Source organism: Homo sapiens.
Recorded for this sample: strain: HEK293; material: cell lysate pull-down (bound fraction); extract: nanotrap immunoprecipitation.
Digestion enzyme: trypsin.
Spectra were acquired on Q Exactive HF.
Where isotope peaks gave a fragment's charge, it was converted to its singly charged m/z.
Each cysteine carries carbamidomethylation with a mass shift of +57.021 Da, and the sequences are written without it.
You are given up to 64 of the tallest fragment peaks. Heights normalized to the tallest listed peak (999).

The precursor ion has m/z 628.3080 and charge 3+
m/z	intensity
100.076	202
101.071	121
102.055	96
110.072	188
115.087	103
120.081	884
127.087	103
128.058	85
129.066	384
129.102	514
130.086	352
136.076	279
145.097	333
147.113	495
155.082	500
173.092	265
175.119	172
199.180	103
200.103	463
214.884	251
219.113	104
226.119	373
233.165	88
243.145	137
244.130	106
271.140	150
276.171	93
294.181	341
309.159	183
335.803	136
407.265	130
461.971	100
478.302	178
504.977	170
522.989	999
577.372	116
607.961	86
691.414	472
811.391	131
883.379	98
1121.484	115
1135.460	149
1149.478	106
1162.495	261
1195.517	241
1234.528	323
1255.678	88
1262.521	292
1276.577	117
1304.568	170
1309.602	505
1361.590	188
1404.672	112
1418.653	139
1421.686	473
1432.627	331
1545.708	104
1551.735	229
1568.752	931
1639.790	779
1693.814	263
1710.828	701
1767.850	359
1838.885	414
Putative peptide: ATAAFILANEHNVALFK + an iron(III) ion in place of three protons (+52.911 Da) (site open) [fairly confident, 90%]
Taxon: Homo sapiens
Precursor neutral mass: 1881.902 Da
Fragment matches:
100.076	202	?
101.071	121	?
102.055	96	?
110.072	188	H immonium
115.087	103	?
120.081	884	F immonium
127.087	103	?
128.058	85	?
129.066	384	?
129.102	514	y1-H2O
130.086	352	y1-NH3
136.076	279	?
145.097	333	a2
147.113	495	y1
155.082	500	b2-H2O
173.092	265	b2
175.119	172	?
199.180	103	?
200.103	463	?
214.884	251	?
219.113	104	int. AF
226.119	373	b3-H2O
233.165	88	?
243.145	137	?
244.130	106	b3
271.140	150	?
276.171	93	y2-H2O
294.181	341	y2
309.159	183	?
335.803	136	?
407.265	130	y3
461.971	100	?
478.302	178	y4
504.977	170	?
522.989	999	?
577.372	116	y5
607.961	86	?
691.414	472	y6
811.391	131	y14-H2O²⁺
883.379	98	?
1121.484	115	?
1135.460	149	?
1149.478	106	?
1162.495	261	?
1195.517	241	y10
1234.528	323	?
1255.678	88	?
1262.521	292	?
1276.577	117	?
1304.568	170	?
1309.602	505	?
1361.590	188	?
1404.672	112	?
1418.653	139	?
1421.686	473	y12
1432.627	331	?
1545.708	104	?
1551.735	229	y13-NH3
1568.752	931	y13
1639.790	779	y14
1693.814	263	y15-NH3
1710.828	701	y15
1767.850	359	?
1838.885	414	?